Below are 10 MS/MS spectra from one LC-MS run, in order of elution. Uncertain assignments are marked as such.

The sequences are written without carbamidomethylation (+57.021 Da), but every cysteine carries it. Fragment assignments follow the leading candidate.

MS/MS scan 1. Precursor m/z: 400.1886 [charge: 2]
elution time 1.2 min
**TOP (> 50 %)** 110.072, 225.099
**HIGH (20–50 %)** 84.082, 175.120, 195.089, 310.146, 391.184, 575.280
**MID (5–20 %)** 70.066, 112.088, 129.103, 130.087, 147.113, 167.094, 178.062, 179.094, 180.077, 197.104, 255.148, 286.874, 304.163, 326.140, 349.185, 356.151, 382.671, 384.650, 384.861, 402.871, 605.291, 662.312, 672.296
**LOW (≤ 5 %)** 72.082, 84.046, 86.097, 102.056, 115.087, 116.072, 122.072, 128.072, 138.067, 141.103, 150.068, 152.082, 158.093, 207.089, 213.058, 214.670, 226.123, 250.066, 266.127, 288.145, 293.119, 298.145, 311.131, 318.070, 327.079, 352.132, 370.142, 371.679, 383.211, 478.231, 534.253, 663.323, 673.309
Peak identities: 175.120 (y1 +R), 349.185 (y3 +SS), 478.231 (y4 +E), 575.280 (y5 +P), 288.145 (y5^2+), 662.312 (y6 +S), 225.099 (b2 +HS), 158.093 (y1-17), 207.089 (b2-18), 197.104 (a2), 391.184 (parent-18^2+), 70.066 (Imm-P), 84.046 (Imm-E-18), 102.056 (Imm-E), 110.072 (Imm-H), 112.088 (Imm-R-17)
First choice: HSPESSR
Posterior probability: 0.98
Calculated mass: 798.3620 Da; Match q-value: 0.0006; Protein: Golgi-associated plant pathogenesis-related protein 1 (GLIPR2, Q9H4G4); Residues whose order the peaks leave open: none

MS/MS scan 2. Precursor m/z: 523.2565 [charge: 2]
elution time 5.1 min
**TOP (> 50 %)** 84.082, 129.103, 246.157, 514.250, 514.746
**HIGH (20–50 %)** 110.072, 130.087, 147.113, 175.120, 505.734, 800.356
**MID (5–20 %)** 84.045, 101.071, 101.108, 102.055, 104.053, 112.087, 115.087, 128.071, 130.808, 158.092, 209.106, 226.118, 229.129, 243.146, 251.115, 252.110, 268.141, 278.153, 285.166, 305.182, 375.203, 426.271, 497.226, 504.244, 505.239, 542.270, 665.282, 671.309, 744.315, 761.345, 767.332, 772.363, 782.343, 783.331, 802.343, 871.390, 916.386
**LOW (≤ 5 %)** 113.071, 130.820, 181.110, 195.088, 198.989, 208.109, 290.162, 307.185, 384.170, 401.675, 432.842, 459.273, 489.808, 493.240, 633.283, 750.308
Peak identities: 175.120 (y1 +R), 246.157 (y2 +A), 375.203 (y3 +E), 504.244 (y4 +E), 633.283 (y5 +E), 761.345 (y6 +Q), 285.166 (b2 +QR), 542.270 (b4 +QE), 671.309 (b5 +E), 800.356 (b6 +E), 871.390 (b7 +A), 158.092 (y1-17), 229.129 (y2-17), 744.315 (y6-17), 268.141 (b2-17), 782.343 (b6-18), 783.331 (b6-17), 101.071 (a1), 772.363 (a6), 514.250 (parent-18^2+), 514.746 (parent-17^2+), 84.045 (Imm-E-18), 102.055 (Imm-E), 112.087 (Imm-R-17)
First choice: QRQEEEAR
Posterior probability: 0.99
Calculated mass: 1044.4948 Da; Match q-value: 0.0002; Residues whose order the peaks leave open: Q1-R2
Another precursor seems to contribute: KNHEEEMK [z=2] - 147.113 (y1), 243.146 (b2), 278.153 (y2), 665.282 (y5), 767.332 (b6), 802.343 (y6), 916.386 (y7)

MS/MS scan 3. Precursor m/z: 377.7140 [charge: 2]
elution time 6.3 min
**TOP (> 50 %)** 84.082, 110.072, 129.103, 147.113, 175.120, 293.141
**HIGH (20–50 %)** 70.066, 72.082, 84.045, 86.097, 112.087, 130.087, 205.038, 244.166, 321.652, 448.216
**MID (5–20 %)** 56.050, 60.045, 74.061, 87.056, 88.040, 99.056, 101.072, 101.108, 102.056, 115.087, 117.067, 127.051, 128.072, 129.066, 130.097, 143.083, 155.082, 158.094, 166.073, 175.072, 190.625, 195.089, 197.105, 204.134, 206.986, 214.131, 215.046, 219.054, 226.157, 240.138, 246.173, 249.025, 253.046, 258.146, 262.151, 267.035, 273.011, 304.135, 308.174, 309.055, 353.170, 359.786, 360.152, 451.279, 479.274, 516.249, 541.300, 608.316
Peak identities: 147.113 (y1 +K), 541.300 (y5), 214.131 (b2 +GR), 479.274 (b5 +PPA), 240.138 (b5^2+), 608.316 (b6 +E), 129.103 (y1-18), 130.087 (y1-17), 258.146 (y2-18), 262.151 (y5-18^2+), 197.105 (b2-17), 451.279 (a5), 70.066 (Imm-P), 84.045 (Imm-E-18), 84.082 (Imm-K-17), 101.108 (Imm-K), 102.056 (Imm-E), 112.087 (Imm-R-17)
First choice: GRPPAEK
Posterior probability: 0.50
Next best: other (prob. 0.50)

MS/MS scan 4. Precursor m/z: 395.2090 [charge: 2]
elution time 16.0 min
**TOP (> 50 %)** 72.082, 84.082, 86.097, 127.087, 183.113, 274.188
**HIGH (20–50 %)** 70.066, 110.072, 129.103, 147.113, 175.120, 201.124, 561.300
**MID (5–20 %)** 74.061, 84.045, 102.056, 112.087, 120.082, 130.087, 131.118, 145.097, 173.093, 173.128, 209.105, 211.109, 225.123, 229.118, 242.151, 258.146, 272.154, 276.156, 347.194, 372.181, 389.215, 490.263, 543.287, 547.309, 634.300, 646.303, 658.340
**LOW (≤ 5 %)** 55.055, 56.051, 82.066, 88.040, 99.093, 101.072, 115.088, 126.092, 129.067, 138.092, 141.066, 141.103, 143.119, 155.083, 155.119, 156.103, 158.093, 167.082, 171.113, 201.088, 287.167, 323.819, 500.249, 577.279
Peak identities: 175.120 (y1 +R), 274.188 (y2 +V), 389.215 (y3 +D), 490.263 (y4 +T), 561.300 (y5 +A), 229.118 (b2 +EV), 158.093 (y1-17), 543.287 (y5-18), 211.109 (b2-18), 102.056 (a1), 201.124 (a2), 72.082 (Imm-V), 74.061 (Imm-T), 84.045 (Imm-E-18), 88.040 (Imm-D), 112.087 (Imm-R-17)
First choice: EVATDVR
Posterior probability: 0.98
Calculated mass: 788.4028 Da; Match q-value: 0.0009; Protein: Cold shock domain-containing protein E1 (CSDE1, O75534); Residues whose order the peaks leave open: E1-V2

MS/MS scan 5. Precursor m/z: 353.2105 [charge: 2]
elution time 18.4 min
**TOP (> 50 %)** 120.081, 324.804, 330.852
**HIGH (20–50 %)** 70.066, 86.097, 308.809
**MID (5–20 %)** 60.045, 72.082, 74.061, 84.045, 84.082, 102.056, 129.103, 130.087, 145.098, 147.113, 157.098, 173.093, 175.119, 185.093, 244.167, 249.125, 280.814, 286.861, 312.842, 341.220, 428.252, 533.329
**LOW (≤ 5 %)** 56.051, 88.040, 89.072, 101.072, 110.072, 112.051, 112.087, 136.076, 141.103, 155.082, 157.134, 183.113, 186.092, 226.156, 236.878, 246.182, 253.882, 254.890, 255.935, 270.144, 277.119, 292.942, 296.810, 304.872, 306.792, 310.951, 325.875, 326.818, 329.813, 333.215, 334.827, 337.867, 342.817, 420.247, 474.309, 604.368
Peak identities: 147.113 (y1 +K), 246.182 (y2 +V), 333.215 (y3 +S), 420.247 (y4 +S), 533.329 (y5 +L), 604.368 (y6 +A), 173.093 (b2 +TA), 129.103 (y1-18), 130.087 (y1-17), 155.082 (b2-18), 74.061 (a1), 145.098 (a2), 60.045 (Imm-S), 72.082 (Imm-V), 84.082 (Imm-K-17), 86.097 (Imm-L/I)
First choice: TALSSVK
Posterior probability: 0.99
Calculated mass: 704.4069 Da; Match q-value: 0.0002; Protein: Cytoskeleton-associated protein 2 (CKAP2, Q8WWK9); Residues whose order the peaks leave open: none

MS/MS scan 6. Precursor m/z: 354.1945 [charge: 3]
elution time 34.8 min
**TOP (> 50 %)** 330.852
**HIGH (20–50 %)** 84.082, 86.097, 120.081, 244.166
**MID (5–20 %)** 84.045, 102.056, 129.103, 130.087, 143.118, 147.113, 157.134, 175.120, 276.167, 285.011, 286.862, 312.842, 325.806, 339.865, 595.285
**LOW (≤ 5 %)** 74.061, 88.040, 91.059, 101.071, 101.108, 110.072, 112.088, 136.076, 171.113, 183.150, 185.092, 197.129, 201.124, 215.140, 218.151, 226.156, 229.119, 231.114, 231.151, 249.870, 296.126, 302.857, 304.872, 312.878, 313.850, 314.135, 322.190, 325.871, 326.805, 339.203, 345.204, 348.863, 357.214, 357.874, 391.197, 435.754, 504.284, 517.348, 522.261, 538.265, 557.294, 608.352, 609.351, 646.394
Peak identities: 147.113 (y1 +K), 74.061 (y1^2+), 244.166 (y2 +P), 557.294 (y5 +PTD), 357.214 (b3 +KVE), 504.284 (b4 +F), 129.103 (y1-18), 130.087 (y1-17), 226.156 (y2-18), 339.203 (b3-18), 101.108 (a1), 84.045 (Imm-E-18), 84.082 (Imm-K-17), 88.040 (Imm-D), 102.056 (Imm-E), 120.081 (Imm-F)
First choice: KVEFPTDPK
Posterior probability: 0.95
Calculated mass: 1059.5601 Da; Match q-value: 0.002; Protein: Beta/gamma crystallin domain-containing protein 1 (CRYBG1, Q9Y4K1); Residues whose order the peaks leave open: K1-E3, P5-D7

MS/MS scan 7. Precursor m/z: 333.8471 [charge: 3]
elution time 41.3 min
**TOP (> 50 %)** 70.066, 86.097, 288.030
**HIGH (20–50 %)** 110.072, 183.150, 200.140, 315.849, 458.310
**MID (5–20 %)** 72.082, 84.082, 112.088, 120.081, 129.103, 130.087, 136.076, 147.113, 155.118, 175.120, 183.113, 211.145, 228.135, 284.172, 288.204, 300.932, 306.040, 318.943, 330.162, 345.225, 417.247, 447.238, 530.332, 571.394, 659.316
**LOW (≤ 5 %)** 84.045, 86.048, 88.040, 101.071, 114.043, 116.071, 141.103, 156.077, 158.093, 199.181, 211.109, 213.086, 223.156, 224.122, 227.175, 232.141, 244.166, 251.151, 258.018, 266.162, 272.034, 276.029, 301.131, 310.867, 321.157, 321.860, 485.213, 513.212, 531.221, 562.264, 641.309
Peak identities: 147.113 (y1 +K), 284.172 (y2 +H), 447.238 (y3 +Y), 224.122 (y3^2+), 562.264 (y4 +D), 659.316 (y5 +P), 330.162 (y5^2+), 228.135 (b2 +LN), 129.103 (y1-18), 130.087 (y1-17), 266.162 (y2-18), 641.309 (y5-18), 321.157 (y5-18^2+), 211.109 (b2-17), 200.140 (a2), 183.150 (LP-28 internal), 211.145 (LP internal), 213.086 (PD internal), 301.131 (YH internal), 513.212 (PDYH internal), 70.066 (Imm-P), 84.082 (Imm-K-17), 86.097 (Imm-L/I), 88.040 (Imm-D), 110.072 (Imm-H), 136.076 (Imm-Y)
First choice: LNLPDYHK
Posterior probability: 0.99
Calculated mass: 998.5185 Da; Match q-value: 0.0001; Protein: Bromodomain-containing protein 3 (BRD3, Q15059); Residues whose order the peaks leave open: L1-N2

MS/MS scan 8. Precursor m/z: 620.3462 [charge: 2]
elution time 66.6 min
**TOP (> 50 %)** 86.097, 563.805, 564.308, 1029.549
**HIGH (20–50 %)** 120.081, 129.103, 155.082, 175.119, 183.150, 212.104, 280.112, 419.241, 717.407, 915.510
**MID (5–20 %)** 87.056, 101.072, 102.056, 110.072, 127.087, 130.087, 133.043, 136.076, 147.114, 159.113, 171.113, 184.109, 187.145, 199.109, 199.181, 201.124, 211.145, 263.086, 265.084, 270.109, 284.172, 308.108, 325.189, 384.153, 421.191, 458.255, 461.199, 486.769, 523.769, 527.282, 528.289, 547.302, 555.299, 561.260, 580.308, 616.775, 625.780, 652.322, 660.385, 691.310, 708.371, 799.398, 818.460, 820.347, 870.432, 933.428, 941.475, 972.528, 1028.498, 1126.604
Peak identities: 175.119 (y1 +R), 419.241 (y3 +PF), 547.302 (y4 +Q), 660.385 (y5 +L), 717.407 (y6 +G), 818.460 (y7 +T), 915.510 (y8 +P), 458.255 (y8^2+), 972.528 (y9 +G), 486.769 (y9^2+), 1029.549 (y10 +G), 1126.604 (y11 +P), 563.805 (y11^2+), 211.145 (b2 +LP), 325.189 (b4 +GG), 580.308 (b7 +PTG), 555.299 (y11-17^2+), 183.150 (a2), 127.087 (PG-28 internal), 155.082 (PG internal), 171.113 (GL internal), 199.109 (PT internal), 212.104 (PGG internal), 86.097 (Imm-L/I), 101.072 (Imm-Q), 120.081 (Imm-F), 564.308 (y11^2+ isotope)
First choice: LPGGPTGLQPFR
Posterior probability: 0.99
Calculated mass: 1238.6772 Da; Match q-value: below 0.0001; Protein: Kelch repeat and BTB domain-containing protein 11 (KBTBD11, O94819); Residues whose order the peaks leave open: P10-F11

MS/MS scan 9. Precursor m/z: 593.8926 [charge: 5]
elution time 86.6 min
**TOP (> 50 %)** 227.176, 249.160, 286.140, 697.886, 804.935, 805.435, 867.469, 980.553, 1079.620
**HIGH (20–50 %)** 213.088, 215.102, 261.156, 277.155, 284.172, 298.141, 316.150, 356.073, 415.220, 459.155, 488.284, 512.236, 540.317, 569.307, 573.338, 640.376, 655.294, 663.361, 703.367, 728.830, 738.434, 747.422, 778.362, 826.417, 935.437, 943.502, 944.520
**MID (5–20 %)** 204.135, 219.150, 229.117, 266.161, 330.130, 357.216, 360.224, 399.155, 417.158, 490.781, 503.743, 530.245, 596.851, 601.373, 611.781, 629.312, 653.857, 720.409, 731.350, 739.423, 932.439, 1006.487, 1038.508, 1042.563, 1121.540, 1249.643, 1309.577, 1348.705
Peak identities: 284.172 (y2 +HK), 569.307 (y5 +DAV), 943.502 (y9), 1042.563 (y10 +V), 703.367 (y13^2+ +PEH), 932.439 (y17^2+), 277.155 (b2 +YI), 826.417 (b8), 266.161 (y2-18), 249.160 (a2)
First choice: YIANLGHGLYPDMDPEHVGAFVDAVHK
Posterior probability: 0.90
Calculated mass: 2964.4229 Da; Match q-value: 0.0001; Protein: Uroporphyrinogen decarboxylase (UROD, P06132); Residues whose order the peaks leave open: Y1-I2, A3-G8, L9-Y10, P11-D14, P15-H17, G19-V22, D23-V25, H26-K27
Another precursor seems to contribute: GLDVDSLVIEHIQVNK [z=3] - 261.156 (y2), 286.140 (b3), 360.224 (y3), 488.284 (y4), 867.469 (y7), 980.553 (y8), 1079.620 (y9)

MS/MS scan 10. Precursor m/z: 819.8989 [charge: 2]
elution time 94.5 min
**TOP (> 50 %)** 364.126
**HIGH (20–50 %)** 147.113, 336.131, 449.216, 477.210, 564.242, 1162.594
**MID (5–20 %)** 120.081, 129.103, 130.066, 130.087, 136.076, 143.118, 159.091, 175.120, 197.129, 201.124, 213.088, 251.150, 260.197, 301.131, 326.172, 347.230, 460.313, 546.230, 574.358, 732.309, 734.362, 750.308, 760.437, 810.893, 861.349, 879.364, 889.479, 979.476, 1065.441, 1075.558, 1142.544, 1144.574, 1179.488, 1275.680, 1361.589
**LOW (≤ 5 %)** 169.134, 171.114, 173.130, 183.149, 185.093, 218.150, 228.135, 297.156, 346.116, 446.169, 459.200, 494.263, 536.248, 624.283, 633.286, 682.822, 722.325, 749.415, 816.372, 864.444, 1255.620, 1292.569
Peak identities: 147.113 (y1 +K), 260.197 (y2 +I), 347.230 (y3 +S), 460.313 (y4 +L), 574.358 (y5 +N), 760.437 (y6 +W), 889.479 (y7 +E), 1075.558 (y8 +W), 1162.594 (y9 +S), 1275.680 (y10 +L), 364.126 (b3 +(pyro)-QDH), 477.210 (b4 +L), 564.242 (b5 +S), 879.364 (b7 +WE), 1065.441 (b8 +W), 1179.488 (b9 +N), 1292.569 (b10 +L), 129.103 (y1-18), 130.087 (y1-17), 1144.574 (y9-18), 346.116 (b3-18), 459.200 (b4-18), 546.230 (b5-18), 732.309 (b6-18), 861.349 (b7-18), 1361.589 (b11-18), 336.131 (a3), 449.216 (a4), 536.248 (a5), 810.893 (parent-18^2+), 173.130 (LS-28 internal), 201.124 (LS internal), 228.135 (NL internal), 251.150 (HL internal), 301.131 (WN internal), 159.091 (Imm-W)
First choice: (pyro)-QDHLSWEWNLSIK
Posterior probability: 0.99
Calculated mass: 1637.7838 Da; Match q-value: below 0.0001; Protein: Rho GDP-dissociation inhibitor 2 (ARHGDIB, P52566); Residues whose order the peaks leave open: Q1-H3

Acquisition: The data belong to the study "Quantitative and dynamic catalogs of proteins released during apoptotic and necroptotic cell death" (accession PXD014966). The analysed material came from Homo sapiens. Sample conditions: time: 7 h; method: label-free. Proteins were cut into peptides with trypsin. Fragmentation was done with HCD.